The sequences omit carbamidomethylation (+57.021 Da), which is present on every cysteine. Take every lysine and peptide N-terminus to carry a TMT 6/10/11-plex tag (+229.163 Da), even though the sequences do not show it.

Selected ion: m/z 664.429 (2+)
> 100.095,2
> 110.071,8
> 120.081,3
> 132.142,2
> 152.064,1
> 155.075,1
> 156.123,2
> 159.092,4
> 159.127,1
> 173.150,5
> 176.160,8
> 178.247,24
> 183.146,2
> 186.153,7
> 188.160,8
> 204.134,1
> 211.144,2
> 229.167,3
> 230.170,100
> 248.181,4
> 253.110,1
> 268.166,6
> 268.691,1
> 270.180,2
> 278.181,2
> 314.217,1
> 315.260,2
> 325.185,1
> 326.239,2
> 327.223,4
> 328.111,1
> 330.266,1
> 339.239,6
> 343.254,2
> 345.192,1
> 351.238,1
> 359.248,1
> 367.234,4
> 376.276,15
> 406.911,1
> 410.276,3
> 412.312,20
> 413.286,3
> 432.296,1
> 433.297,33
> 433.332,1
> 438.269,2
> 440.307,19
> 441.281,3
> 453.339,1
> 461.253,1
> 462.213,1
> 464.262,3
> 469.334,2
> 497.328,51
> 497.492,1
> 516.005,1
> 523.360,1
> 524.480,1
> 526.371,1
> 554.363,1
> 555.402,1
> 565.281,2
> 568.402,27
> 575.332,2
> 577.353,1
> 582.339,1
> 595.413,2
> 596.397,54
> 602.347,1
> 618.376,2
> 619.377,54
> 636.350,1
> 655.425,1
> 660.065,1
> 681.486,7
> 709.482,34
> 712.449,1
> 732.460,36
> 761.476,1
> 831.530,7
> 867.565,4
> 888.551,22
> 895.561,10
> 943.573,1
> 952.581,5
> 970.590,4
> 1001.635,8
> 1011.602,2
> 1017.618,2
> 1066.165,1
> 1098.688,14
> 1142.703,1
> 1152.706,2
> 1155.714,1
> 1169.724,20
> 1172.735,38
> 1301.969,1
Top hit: PLGVIWGK 0.99
Mods: only the fixed ones | Molecular formula: C59[13C]8H108N12[15N]2O13 | Explained intensity: 68% | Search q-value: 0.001 | Protein match: Ubiquitin-like domain-containing CTD phosphatase 1 (UBLCP1, Q8WVY7) | Precursor neutral mass: 1326.843 Da
Assignments: immonium W (159.092), tag ion (230.170), int. LGV (270.180), b1 (327.223), y1-NH3 (359.248), y1 (376.276), a2 (412.312), y2 (433.297), b2 (440.307), a3 (469.334), b3 (497.328), a4 (568.402), b4 (596.397), y3-NH3 (602.347), y3 (619.377), parent-H2O(2+) (655.425), a5 (681.486), b5 (709.482), y4 (732.460), y5 (831.530), a6 (867.565), y6 (888.551), b6 (895.561), b7 (952.581), y7 (1001.635)

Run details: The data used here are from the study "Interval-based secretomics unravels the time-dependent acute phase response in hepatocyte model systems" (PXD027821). The specimen is from Homo sapiens. Experimental condition: material: secretome (cell culture supernatant). Protease for the digest: trypsin. The mass spectrometer used for acquisition was Q Exactive.